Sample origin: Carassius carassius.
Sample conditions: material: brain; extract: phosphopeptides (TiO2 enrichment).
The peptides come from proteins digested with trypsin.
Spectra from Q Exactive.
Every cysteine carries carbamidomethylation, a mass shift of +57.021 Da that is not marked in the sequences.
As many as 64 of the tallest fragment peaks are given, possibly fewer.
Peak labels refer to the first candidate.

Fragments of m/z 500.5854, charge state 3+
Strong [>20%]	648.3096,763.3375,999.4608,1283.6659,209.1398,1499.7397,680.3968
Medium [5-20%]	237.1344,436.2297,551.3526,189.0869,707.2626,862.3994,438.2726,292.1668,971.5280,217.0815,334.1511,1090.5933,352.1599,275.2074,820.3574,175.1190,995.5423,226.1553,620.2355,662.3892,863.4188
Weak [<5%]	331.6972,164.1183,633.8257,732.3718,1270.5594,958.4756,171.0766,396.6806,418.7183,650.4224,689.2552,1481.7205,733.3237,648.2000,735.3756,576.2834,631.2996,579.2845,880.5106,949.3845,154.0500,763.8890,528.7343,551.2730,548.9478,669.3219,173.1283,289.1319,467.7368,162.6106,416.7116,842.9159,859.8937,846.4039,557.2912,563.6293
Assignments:
275.2074 y2
438.2726 y3
551.3526 y4
680.3968 y5
880.5106 y7
995.5423 y8
1283.6659 y10
217.0815 b2
620.2355 b5
707.2626 b6
820.3574 b7
949.3845 b8
662.3892 y5-H2O
331.6972 y5-H2O^2
633.8257 y10-NH3^2
689.2552 b6-H2O
189.0869 a2
1499.7397 parent
Peptide call: SECKDSLEIYKK - 99%
Mods: only the fixed ones
Chemical formula: C64H106N16O23S
Monoisotopic mass: 1498.7337 Da
Explained intensity: 33%
Cleavages seen: 8 of 11